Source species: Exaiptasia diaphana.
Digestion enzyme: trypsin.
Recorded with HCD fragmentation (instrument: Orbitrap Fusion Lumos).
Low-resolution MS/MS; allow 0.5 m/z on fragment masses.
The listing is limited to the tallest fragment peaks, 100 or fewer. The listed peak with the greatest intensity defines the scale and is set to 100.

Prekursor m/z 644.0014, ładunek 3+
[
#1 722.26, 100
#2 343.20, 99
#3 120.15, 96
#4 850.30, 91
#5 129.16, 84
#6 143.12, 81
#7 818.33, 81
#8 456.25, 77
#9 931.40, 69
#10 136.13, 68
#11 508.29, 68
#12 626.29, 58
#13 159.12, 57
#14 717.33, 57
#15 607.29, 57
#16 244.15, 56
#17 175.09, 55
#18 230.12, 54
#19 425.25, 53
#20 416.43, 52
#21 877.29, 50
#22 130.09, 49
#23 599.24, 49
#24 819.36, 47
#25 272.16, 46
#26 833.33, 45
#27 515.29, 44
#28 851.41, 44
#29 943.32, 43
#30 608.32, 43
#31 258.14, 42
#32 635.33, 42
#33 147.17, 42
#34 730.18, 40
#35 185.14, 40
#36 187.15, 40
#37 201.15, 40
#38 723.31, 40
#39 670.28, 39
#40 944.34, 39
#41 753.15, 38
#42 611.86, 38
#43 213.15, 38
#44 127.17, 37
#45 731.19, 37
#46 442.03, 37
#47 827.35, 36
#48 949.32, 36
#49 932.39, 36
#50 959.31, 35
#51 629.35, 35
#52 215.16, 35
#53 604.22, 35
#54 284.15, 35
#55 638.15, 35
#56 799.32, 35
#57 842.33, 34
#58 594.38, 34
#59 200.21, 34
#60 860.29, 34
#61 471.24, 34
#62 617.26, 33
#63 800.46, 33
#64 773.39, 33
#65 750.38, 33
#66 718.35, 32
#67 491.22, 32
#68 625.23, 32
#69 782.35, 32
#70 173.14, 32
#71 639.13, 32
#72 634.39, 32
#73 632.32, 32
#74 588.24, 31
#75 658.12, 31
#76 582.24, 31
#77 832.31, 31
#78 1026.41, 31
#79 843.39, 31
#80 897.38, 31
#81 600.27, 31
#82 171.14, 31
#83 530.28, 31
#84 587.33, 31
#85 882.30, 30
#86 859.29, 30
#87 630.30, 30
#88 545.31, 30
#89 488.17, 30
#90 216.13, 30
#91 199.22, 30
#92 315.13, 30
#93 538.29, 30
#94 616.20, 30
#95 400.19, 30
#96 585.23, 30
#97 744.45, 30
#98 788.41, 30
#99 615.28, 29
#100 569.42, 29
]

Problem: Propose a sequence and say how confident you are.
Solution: [+57.0215]-INDAQAETVITSDQIVR, strong

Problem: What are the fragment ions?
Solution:
171.14: b1
175.09: y1
400.19: b3
471.24: b4
515.29: y4
599.24: b5
607.29: b11++
630.30: y5
638.15: p-H2O+++
670.28: b6
717.33: y6
718.35: y6 M+1
799.32: b7
818.33: y7
819.36: y7 M+1
931.40: y8
932.39: y8 M+1